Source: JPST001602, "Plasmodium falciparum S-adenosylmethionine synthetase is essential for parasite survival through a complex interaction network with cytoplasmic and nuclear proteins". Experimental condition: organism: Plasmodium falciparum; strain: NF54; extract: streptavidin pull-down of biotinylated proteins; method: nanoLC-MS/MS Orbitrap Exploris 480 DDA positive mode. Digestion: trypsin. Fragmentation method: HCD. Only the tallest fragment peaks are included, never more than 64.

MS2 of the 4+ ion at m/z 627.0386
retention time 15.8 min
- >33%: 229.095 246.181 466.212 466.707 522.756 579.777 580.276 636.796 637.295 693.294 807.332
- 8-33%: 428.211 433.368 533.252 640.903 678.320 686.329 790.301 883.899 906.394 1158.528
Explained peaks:
m/z 246.181: y2 +VK
m/z 533.252: y5 +GDD
m/z 693.294: y6 +C[Carbamidomethyl]
m/z 807.332: y7 +N
m/z 906.394: y8 +V
m/z 229.095: b2 +NN
m/z 466.212: b8++
m/z 522.756: b9++ +I
m/z 1158.528: b10 +N
m/z 579.777: b10++
m/z 636.796: b11++ +N
m/z 686.329: b12++ +V
m/z 790.301: y7-NH3
m/z 580.276: b10++ isotope
m/z 637.295: b11++ isotope
Candidates, best first:
* NNIHHSNNINNVNNVNC[Carbamidomethyl]GDDVK [near certain, 99%]
Theoretical neutral mass: 2504.1211 Da
Precursor mass error: +1.7 ppm
Intensity explained: 83%
Bond coverage: 11 of 21
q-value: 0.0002
Stretches of unproven order: I3-N8, G18-D20, V21-K22